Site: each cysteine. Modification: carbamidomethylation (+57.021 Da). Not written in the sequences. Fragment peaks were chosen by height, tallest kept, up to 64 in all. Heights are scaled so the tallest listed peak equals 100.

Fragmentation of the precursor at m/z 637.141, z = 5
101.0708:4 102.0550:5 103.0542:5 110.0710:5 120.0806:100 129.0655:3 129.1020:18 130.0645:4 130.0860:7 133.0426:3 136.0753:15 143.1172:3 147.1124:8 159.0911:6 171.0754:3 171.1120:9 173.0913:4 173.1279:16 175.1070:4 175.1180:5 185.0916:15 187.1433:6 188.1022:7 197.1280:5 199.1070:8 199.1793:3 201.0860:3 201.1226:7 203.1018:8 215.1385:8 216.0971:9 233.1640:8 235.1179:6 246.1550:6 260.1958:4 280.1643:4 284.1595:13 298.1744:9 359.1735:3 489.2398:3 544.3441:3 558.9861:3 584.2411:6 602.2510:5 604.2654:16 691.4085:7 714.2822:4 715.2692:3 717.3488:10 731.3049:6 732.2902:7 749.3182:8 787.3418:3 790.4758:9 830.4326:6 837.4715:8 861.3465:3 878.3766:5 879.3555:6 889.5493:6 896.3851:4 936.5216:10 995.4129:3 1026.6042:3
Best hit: NTNGSQFFITTVPTPHLDGKHVVFGQVIK
Match confidence: 90%
Intensity explained: 71%
Cleavages seen: 13 of 28
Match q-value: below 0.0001
Organism: Homo sapiens
Neutral mass: 3180.669 Da
Residues whose order the peaks leave open: N1-T2, N3-Q6, I9-V12, P13-T14, P15-K20, G25-V27
Peak annotations: 120.0806 [F immonium], 129.1020 [y1-H2O], 173.1279 [TV-CO internal], 185.0916 [TT-H2O internal], 936.5216 [y17^2], 790.4758 [y7], 216.0971 [b2], 171.1120 [PT-CO internal], 298.1744 [TVP internal], 147.1124 [y1], 203.1018 [TT internal], 749.3182 [b7], 837.4715 [y15^2], 215.1385 [IT internal], 199.1070 [PT internal], 691.4085 [y6], 130.0860 [y1-NH3], 201.1226 [TV internal], 732.2902 [b7-NH3], 188.1022 [a2], 731.3049 [b7-H2O], 879.3555 [b8-NH3], 235.1179 [PH internal], 187.1433 [IT-CO internal], 584.2411 [b6-H2O], 889.5493 [y8], 602.2510 [b6], 197.1280 [VP internal], 110.0710 [H immonium], 878.3766 [b8-H2O], 280.1643 [TVP-H2O internal], 101.0708 [Q immonium], 175.1070 [TT-CO internal], 260.1958 [y2], 896.3851 [b8], 1026.6042 [y9], 544.3441 [y5]

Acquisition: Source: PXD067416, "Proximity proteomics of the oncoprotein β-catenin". This sample is of Homo sapiens origin. The sample: strain: HEK293T; material: cells, streptavidin pull-down of biotinylated proteins; treatment: biotin; dose: 500 µM biotin; time: 3 h biotin labelling; medium: DMEM with 10% fetal bovine serum. Cleaved with trypsin. Instrument and fragmentation method: LTQ Orbitrap Velos, HCD.